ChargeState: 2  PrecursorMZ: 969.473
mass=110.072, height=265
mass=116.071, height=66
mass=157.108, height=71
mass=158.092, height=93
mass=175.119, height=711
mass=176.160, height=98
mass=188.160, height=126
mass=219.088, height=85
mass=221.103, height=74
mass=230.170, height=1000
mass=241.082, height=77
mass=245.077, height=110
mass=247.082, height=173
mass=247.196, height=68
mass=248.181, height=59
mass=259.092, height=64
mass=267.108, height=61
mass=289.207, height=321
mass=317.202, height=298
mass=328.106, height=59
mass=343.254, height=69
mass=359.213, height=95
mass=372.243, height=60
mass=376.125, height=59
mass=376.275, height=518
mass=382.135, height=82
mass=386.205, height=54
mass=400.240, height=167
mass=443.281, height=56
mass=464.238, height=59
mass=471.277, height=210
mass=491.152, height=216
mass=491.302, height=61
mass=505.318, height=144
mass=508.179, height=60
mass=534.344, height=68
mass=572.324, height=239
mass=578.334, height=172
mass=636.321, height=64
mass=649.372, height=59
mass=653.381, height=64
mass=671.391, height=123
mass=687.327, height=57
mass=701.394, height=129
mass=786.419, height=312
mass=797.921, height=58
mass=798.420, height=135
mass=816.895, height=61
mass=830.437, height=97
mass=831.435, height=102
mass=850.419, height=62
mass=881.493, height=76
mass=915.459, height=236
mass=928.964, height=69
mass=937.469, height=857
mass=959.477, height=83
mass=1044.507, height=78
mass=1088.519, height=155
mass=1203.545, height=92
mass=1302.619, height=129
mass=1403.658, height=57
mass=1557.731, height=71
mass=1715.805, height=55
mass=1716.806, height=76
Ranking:
- [TMT6plex]-SM[Oxidation]ATVDEEEQAVLDR	0.99
Mods: a TMT 6/10/11-plex tag on the N-terminus and oxidation on M2; Elemental formula: C76[13C]4H133N20[15N]O32S; Calculated mass: 1936.9251 Da; Share of listed intensity explained: 61%; Bonds covered: 10 of 14; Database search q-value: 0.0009; Measured neutral mass: 1936.931 Da
Matched peaks: 175.119 y1 +R | 701.394 y6 | 830.437 y7 +E | 959.477 y8 +E | 1088.519 y9 +E | 1203.545 y10 +D | 1302.619 y11 +V | 1403.658 y12 +T | 317.202 b1 +[TMT6plex]-S | 464.238 b2 +M[Oxidation] | 636.321 b4 +AT | 850.419 b6 +VD | 157.108 y1-H2O | 158.092 y1-NH3 | 386.205 y3-NH3 | 1557.731 y14-CH4SO | 400.240 b2-CH4SO | 471.277 b3-CH4SO | 572.324 b4-CH4SO | 671.391 b5-CH4SO | 786.419 b6-CH4SO | 915.459 b7-CH4SO | 1044.507 b8-CH4SO | 289.207 a1 | 937.469 prec-CH4SO++ | 230.170 cleaved tag | 831.435 y7 iso1

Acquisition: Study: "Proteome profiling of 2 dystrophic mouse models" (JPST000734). The sample was obtained from Mus musculus. Proteolysis: trypsin. How were the spectra acquired? On Q Exactive, using HCD.